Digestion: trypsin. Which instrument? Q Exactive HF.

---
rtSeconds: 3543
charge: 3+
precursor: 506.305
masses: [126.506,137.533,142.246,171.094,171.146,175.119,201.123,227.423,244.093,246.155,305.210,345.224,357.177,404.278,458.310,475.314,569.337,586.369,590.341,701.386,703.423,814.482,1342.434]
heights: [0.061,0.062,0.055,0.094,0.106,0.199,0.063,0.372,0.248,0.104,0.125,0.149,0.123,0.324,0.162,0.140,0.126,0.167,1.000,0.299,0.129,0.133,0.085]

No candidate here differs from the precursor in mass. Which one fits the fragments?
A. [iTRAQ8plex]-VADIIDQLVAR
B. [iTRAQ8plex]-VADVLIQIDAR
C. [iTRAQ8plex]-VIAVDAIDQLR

[iTRAQ8plex]-VADIIDQLVAR, labeled A.

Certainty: very strong
Labelled peaks: [(175.119, "y1"), (246.155, "y2"), (345.224, "y3"), (458.310, "y4"), (586.369, "y5"), (701.386, "y6"), (814.482, "y7"), (404.278, "b1"), (475.314, "b2"), (590.341, "b3"), (703.423, "b4"), (569.337, "y5-NH3"), (244.093, "DQ internal"), (357.177, "IDQ internal"), (305.210, "intact tag")]